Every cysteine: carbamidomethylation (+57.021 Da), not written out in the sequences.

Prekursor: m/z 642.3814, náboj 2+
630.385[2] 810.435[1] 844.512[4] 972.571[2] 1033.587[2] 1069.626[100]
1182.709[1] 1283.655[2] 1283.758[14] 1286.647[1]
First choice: TLPQK[hydroxyisobutyryl]IQELK (high)
Mods: hydroxyisobutyrylation on K5 | Mass error: -1.1 ppm | Neutral mass: 1282.748 Da | Order not shown by the fragments: I6-K10
Interpreted peaks: y5 630.39; PQK[hydroxyisobutyryl]IQE internal 810.44; y6 844.51; y7 972.57; y8 1069.63; y9 1182.71; precursor 1283.76

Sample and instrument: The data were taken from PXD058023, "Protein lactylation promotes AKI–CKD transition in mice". The sample was prepared from Mus musculus. Sample details: material: kidney. The proteins had been digested by trypsin. Instrument = timsTOF Pro. Note that fragments of known charge are reported as if singly charged.